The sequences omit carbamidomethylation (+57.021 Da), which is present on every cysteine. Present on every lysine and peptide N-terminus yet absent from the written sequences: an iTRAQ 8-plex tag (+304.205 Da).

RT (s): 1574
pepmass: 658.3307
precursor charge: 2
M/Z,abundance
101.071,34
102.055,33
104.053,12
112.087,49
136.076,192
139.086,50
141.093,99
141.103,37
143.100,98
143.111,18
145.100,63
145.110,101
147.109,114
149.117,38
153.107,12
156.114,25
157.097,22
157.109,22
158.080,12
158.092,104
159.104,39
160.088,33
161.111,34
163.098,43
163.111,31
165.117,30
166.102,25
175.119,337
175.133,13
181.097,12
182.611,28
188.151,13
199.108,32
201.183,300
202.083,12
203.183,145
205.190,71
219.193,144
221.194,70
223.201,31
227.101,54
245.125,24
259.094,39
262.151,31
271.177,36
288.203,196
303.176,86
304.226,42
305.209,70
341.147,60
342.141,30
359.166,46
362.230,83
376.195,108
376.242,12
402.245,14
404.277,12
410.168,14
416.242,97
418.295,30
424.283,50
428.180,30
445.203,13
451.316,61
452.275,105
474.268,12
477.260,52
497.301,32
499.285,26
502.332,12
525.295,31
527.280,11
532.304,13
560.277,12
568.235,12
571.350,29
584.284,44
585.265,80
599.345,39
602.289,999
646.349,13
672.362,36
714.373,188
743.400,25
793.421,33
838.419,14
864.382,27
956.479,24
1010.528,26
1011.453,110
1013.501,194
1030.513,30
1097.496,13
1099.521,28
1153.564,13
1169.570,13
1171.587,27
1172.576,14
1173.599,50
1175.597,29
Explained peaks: 175.119 = y1, 262.151 = y2, 376.195 = y3, 602.289 = y5, 359.166 = y6^2, 864.382 = y7, 452.275 = b1, 599.345 = b2, 714.373 = b3, 157.109 = y1-H2O, 158.092 = y1-NH3, 245.125 = y2-NH3, 584.284 = y5-H2O, 585.265 = y5-NH3, 793.421 = b4-H2O, 424.283 = a1, 571.350 = a2, 341.147 = int(PEN), 428.180 = int(PENS), 102.055 = imm E, 112.087 = imm R-NH3
Peptide call: FFDPENSR
Certainty: near certain
Other candidates: none found
Molecular formula: C52[13C]7H86N15[15N]O18
Monoisotopic mass: 1314.6511 Da
Bonds covered: 6 of 7
Protein match: Putative peptidase PatA homolog (MAE_00640, B0JFJ9)
Residues: 319-326
Species: Microcystis aeruginosa
Precursor neutral mass: 1314.647 Da

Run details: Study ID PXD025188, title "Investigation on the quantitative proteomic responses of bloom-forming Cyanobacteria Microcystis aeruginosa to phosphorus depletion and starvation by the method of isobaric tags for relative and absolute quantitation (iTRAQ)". Sampled organism(s): Microcystis aeruginosa. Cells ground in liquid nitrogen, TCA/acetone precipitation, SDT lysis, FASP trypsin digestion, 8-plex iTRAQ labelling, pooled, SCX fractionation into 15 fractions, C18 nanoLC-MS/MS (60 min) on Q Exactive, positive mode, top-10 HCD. Sample details: strain: FACHB-905; material: cells; medium: BG-11 with varied phosphorus; time: 7 days; mixed conditions: phosphorus 5.4 mg/L (2 replicates), 0.054 mg/L (3 replicates), 0 mg/L (3 replicates); fraction: SCX fraction 5. Proteins were subjected to digestion with trypsin. Tandem mass spectra were obtained on Q Exactive HF by means of HCD fragmentation.